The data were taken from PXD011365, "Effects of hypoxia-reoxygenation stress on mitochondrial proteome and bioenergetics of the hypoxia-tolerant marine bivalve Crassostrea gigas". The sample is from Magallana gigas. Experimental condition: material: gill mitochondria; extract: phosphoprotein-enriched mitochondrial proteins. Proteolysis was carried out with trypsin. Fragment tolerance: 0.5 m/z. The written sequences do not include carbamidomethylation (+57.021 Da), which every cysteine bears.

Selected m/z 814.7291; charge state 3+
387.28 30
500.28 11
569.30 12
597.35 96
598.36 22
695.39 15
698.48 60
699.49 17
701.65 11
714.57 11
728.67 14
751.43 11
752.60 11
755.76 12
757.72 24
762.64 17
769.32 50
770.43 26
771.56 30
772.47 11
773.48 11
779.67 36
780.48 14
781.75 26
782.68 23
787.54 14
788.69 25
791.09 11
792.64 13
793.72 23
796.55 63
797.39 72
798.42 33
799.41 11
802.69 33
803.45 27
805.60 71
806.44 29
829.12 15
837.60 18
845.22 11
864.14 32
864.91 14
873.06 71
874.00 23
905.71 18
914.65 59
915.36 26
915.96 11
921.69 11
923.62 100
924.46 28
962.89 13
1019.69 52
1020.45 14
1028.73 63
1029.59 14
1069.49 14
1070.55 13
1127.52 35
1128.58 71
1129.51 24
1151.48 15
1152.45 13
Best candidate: NSAYHGTGGPLVVSDSMATPLPDR, probability 90%
Mods: none | Formula: C104H164N30O36S | Mass error: +0.4 ppm | Bonds covered: 7 of 23 | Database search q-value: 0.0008 | Neutral mass: 2441.165 Da | Residues the ladder does not order: N1-G9, P10-D15, S16-M17, P22-R24
What each peak is:
y(3) 387.28
y(4) 500.28
y(5) 597.35
y(5) M+1 598.36
y(6) 698.48
y(6) M+1 699.49
b(15) 2+ 728.67
y(7) 769.32
y(7) M+1 770.43
b(17) 2+ 837.60
b(9) 845.22
b(18)-H2O 2+ 864.14
b(18) 2+ 873.06
b(19) 2+ 923.62
b(21)-H2O 2+ 1019.69
b(21) 2+ 1028.73